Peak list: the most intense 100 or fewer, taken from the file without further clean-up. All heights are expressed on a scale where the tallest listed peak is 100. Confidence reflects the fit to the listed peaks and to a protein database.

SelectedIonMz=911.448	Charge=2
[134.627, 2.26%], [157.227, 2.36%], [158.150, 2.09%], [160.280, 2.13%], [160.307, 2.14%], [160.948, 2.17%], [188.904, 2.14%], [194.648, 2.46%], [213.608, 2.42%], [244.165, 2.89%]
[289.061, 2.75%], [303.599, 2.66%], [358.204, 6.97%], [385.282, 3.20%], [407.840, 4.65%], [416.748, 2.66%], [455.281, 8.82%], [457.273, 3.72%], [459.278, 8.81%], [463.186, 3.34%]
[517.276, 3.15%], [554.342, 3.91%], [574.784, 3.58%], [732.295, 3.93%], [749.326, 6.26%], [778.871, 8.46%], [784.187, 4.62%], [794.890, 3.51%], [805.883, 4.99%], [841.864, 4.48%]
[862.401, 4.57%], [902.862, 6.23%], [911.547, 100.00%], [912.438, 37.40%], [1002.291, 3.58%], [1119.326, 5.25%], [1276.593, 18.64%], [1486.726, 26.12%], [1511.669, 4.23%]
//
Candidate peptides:
* FSTPLGSGNVLSEEEQK (high, 90%)
Mods: none; Calculated mass: 1820.8792 Da; Intensity explained: 18%; Backbone bonds with an ion: 4 of 16; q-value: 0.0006; Residues whose order the peaks leave open: F1-T3, P4-L5, G6-V10, S12-K17
Peak annotations:
  732.295 y6-NH3
  749.326 y6
  862.401 y7
  1276.593 y12
  1486.726 y14

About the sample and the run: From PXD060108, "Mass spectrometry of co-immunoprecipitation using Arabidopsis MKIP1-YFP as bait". Organism(s): Arabidopsis thaliana. The sample: strain: Col-0; extract: anti-YFP co-immunoprecipitate. enzyme=trypsin. MS/MS acquired on Q Exactive. Charge deconvolution was applied to those fragments whose charge was readable.